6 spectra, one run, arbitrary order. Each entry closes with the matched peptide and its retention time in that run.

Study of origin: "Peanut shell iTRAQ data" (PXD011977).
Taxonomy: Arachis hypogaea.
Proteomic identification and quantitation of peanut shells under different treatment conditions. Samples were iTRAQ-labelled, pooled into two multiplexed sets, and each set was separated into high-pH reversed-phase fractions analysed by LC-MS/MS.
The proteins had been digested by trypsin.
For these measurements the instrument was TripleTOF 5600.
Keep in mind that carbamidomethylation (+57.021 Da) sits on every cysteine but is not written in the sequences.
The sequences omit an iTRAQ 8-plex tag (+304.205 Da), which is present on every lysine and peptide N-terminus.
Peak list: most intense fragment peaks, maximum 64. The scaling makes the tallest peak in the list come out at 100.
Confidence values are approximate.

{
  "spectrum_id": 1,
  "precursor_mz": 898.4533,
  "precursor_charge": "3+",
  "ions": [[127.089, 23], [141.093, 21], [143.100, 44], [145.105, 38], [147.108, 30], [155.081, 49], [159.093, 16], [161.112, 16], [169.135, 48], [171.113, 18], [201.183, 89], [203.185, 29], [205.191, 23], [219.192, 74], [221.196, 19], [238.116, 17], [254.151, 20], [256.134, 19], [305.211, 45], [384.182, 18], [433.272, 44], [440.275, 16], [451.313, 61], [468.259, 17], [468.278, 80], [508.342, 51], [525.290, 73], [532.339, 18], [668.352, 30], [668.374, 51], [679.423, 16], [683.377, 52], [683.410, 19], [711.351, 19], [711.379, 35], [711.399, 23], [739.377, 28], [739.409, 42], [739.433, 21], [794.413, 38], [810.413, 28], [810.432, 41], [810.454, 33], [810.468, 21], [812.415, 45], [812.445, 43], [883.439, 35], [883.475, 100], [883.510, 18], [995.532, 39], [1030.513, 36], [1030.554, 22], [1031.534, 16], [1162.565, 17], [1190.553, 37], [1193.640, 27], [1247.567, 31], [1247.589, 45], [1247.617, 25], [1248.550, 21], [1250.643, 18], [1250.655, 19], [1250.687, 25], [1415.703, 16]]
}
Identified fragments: [(451.31, "y1 +K"), (508.34, "y2 +G"), (668.37, "y3 +C"), (739.41, "y4 +A"), (810.45, "y5 +A"), (995.53, "y7 +GQ"), (1193.64, "y9 +PT"), (1250.64, "y10 +G"), (468.28, "b1 +Y"), (525.29, "b2 +G"), (711.38, "b3 +W"), (812.42, "b4 +T"), (883.48, "b5 +A"), (1030.51, "b6 +F"), (1190.55, "b7 +C"), (1247.59, "b8 +G"), (794.41, "b4-H2O"), (440.28, "a1"), (683.38, "a3"), (1162.57, "a7"), (127.09, "internal GP-CO"), (155.08, "internal GP"), (254.15, "internal GPV"), (159.09, "Imm-W")]
Leading candidate: YGWTAFCGPVGPTGQAACGK [very strong, 99%]
RT: 27.8 min

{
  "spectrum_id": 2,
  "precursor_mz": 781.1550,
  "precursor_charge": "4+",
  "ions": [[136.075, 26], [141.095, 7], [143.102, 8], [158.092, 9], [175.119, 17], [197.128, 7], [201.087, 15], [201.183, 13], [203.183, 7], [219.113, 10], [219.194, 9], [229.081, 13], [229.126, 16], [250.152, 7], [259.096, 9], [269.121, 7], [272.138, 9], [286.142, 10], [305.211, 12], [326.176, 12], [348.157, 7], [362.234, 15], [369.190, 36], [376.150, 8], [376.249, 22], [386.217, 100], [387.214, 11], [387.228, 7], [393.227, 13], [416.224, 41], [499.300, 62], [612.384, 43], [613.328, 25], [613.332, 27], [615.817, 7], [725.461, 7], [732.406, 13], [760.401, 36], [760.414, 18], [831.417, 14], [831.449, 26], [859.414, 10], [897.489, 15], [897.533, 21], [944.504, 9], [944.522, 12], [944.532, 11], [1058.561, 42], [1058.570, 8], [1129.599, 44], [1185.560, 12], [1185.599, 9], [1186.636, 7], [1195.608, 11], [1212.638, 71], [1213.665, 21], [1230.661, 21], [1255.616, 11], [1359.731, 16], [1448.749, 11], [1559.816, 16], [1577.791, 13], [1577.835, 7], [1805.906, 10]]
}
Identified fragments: [(175.12, "y1 +R"), (386.22, "y4 +PGG"), (612.38, "y6 +LL"), (725.46, "y7 +L"), (362.23, "b1 +G"), (499.30, "b2 +H"), (250.15, "b2++"), (613.33, "b3 +N"), (760.40, "b4 +F"), (831.45, "b5 +A"), (416.22, "b5++"), (944.52, "b6 +L"), (1058.57, "b7 +N"), (1129.60, "b8 +A"), (1230.66, "b9 +T"), (1448.75, "b11 +FA"), (1577.79, "b12 +E"), (1805.91, "b14 +ID"), (1255.62, "b21++"), (158.09, "y1-NH3"), (272.14, "y3-NH3"), (369.19, "y4-NH3"), (1212.64, "b9-H2O"), (1359.73, "b10-H2O"), (1559.82, "b12-H2O"), (732.41, "a4"), (201.09, "internal AE"), (219.11, "internal FA"), (286.14, "internal DGL"), (348.16, "internal FAE"), (136.08, "Imm-Y"), (305.21, "cleaved tag")]
Leading candidate: GHNFALNATFAEIDAANYDGLLLPGGR [very strong, 99%]
RT: 49.9 min

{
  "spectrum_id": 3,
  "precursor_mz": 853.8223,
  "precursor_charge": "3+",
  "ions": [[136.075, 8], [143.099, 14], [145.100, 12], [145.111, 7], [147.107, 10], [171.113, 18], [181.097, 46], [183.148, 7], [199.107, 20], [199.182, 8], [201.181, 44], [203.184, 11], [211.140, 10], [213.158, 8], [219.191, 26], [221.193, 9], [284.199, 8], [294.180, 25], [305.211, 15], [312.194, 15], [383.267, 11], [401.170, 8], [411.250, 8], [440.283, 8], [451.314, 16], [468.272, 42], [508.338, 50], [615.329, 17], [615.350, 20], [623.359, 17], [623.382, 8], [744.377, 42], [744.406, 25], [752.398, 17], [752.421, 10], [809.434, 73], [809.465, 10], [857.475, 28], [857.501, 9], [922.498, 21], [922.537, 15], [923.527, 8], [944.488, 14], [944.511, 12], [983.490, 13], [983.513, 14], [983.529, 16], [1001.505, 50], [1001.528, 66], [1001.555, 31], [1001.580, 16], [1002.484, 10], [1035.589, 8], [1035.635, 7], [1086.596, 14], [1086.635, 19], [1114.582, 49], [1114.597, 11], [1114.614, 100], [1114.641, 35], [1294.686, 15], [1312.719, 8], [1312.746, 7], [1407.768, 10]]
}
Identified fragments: [(451.31, "y1 +K"), (508.34, "y2 +G"), (623.36, "y3 +D"), (752.40, "y4 +E"), (809.43, "y5 +G"), (922.50, "y6 +I"), (1035.59, "y7 +I"), (468.27, "b1 +Y"), (615.35, "b2 +F"), (744.38, "b3 +E"), (857.48, "b4 +L"), (944.51, "b5 +S"), (1001.53, "b6 +G"), (1114.61, "b7 +L"), (1312.72, "b9 +PT"), (983.51, "b6-H2O"), (1294.69, "b9-H2O"), (1407.77, "b10-H2O"), (440.28, "a1"), (171.11, "internal GL"), (181.10, "internal PT-H2O"), (199.11, "internal PT"), (213.16, "internal LV"), (294.18, "internal LPT-H2O"), (312.19, "internal LPT"), (383.27, "internal VIIG"), (136.08, "Imm-Y"), (305.21, "cleaved tag")]
Leading candidate: YFELSGLPTLVIIGEDGK [very strong, 99%]
RT: 55.5 min

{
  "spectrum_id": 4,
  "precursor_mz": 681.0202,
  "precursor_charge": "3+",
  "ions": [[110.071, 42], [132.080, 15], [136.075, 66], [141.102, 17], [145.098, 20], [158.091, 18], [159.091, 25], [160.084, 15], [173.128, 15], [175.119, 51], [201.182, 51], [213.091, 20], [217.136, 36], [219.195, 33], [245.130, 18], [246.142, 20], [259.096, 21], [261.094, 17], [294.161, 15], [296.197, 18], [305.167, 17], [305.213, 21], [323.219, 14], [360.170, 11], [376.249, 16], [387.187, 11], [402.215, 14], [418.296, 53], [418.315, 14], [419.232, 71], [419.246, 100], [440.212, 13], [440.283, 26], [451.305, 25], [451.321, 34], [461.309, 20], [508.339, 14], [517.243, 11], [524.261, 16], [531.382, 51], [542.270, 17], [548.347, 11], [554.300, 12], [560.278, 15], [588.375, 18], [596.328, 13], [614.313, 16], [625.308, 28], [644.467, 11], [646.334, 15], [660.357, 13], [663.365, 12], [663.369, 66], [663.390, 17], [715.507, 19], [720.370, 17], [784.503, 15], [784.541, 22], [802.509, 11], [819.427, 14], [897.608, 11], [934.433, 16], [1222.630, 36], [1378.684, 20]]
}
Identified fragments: [(175.12, "y1 +R"), (419.25, "y3 +PF"), (819.43, "y6 +VWD"), (934.43, "y7 +D"), (524.26, "y8++ +L"), (1378.68, "y11 +PFS"), (461.31, "b1 +R"), (548.35, "b2 +S"), (663.37, "b3 +D"), (554.30, "b7++"), (1222.63, "b8 +D"), (158.09, "y1-NH3"), (305.17, "y2-NH3"), (402.22, "y3-NH3"), (517.24, "y4-NH3"), (646.33, "b3-NH3"), (159.09, "Imm-W"), (305.21, "cleaved tag")]
Leading candidate: RSDPFSLDVWDPFR [very strong, 99%]
RT: 49.7 min

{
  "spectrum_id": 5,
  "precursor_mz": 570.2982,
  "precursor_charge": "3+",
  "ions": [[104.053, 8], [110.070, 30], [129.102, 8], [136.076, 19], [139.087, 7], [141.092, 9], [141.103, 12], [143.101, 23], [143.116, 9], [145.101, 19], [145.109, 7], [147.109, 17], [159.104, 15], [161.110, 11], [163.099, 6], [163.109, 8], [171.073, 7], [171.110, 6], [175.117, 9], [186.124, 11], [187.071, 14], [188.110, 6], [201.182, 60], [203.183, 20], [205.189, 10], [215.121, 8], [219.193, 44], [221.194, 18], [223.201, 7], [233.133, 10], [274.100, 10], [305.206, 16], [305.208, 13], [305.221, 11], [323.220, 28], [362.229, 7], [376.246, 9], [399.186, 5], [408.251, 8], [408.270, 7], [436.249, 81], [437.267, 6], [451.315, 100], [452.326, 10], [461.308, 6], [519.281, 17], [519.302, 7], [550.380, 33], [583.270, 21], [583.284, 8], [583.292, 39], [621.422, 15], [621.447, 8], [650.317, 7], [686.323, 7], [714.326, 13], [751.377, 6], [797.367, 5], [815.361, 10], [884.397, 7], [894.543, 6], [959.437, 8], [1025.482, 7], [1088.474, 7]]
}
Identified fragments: [(451.32, "y1 +K"), (550.38, "y2 +V"), (621.42, "y3 +A"), (436.25, "b1 +M"), (583.29, "b2 +M(+15.99)"), (714.33, "b3 +M"), (815.36, "b4 +T"), (959.44, "b6 +SG"), (1088.47, "b7 +E"), (751.38, "b4-CH4SO"), (797.37, "b4-H2O"), (884.40, "b5-H2O"), (408.25, "a1"), (686.32, "a3"), (274.10, "internal SGE"), (104.05, "Imm-M")]
Leading candidate: MM(+15.99)MTSGEAVK [strong, 90%]; or MMM(+15.99)TSGEAVK [very weak, 5%]
The fragments leave the site open.
RT: 11.0 min

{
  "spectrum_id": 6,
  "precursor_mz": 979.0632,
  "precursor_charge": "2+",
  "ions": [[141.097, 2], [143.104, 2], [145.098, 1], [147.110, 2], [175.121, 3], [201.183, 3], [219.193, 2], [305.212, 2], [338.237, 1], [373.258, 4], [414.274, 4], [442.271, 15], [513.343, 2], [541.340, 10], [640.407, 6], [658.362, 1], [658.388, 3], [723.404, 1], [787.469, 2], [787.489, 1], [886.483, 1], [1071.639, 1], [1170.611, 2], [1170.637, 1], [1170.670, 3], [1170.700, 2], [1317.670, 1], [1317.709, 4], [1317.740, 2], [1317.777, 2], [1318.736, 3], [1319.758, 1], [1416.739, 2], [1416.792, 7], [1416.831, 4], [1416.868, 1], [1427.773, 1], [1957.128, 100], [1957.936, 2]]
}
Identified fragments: [(175.12, "y1 +R"), (373.26, "y3 +VV"), (658.39, "y6 +GLD"), (886.48, "y8 +VE"), (1170.64, "y11 +GQV"), (1317.71, "y12 +F"), (1416.79, "y13 +V"), (442.27, "b1 +H"), (541.34, "b2 +V"), (640.41, "b3 +V"), (787.47, "b4 +F"), (1071.64, "b7 +GQV"), (1170.70, "b8 +V"), (414.27, "a1"), (513.34, "a2"), (1957.13, "precursor"), (305.21, "cleaved tag")]
Leading candidate: HVVFGQVVEGLDVVR [very strong, 99%]
RT: 32.4 min